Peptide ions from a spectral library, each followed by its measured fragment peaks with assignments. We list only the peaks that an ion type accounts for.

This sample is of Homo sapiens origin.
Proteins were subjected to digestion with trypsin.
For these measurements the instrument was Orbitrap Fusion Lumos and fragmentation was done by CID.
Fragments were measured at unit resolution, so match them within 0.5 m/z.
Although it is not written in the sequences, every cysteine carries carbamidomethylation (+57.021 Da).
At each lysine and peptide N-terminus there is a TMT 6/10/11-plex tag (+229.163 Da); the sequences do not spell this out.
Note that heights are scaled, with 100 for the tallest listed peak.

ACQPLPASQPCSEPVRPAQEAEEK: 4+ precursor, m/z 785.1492
343.7,9 <b4^2+>|400.2,9 <b5^2+>|505.3,5 <y2>|589.4,17 <b3>|634.5,4 <y3>|644.0,3 <y9^2+>|652.8,48 <y15^3+>|742.0,12 <y11^2+>|799.5,39 <b5>|800.4,4 <b5 13C>|
850.1,4 <y13^2+>|930.1,2 <y14^2+>|967.6,4 <b7>|978.6,100 <y15^2+>|1004.8,3 <b16^2+>|1042.5,3 <y16^2+>|1054.7,2 <b8>|1086.1,4 <y17^2+>|1161.3,5 <y19-H2O^2+>|1170.2,63 <y19^2+>|
1182.7,19 <b9>|1183.7,3 <b9 13C>
Estimated confidence: 0.99

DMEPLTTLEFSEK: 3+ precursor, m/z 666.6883
345.2,9 <b1>|376.3,8 <y1>|458.4,10 <b2-H2O>|491.3,17 <y6^2+>|577.4,4 <a3>|605.4,27 <b3>|648.8,3 <y9^2+>|660.8,3 <parent-H2O^3+>|697.6,100 <y10^2+>|704.0,9 <b10^2+>|
721.5,2 <y4-H2O>|811.9,5 <b12^2+>|827.6,16 <y12^2+>
Estimated confidence: 0.98

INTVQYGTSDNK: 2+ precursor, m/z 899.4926
343.2,19 <b1>|376.3,15 <y1>|457.4,12 <b2>|490.4,77 <y2>|558.3,25 <b3>|657.5,41 <b4>|692.5,14 <y4>|785.5,55 <b5>|793.5,13 <y5>|850.5,43 <y6>|
890.8,73 <parent-H2O^2+>|948.6,32 <b6>|1013.6,47 <y7>|1123.6,11 <y8-H2O>|1124.6,29 <y8-NH3>|1141.6,44 <y8>|1240.8,25 <y9>|1308.7,100 <b10>|1309.6,12 <b10 13C>|1341.8,19 <y10>|
1422.7,12 <b11>|1455.8,41 <y11>
Estimated confidence: 0.99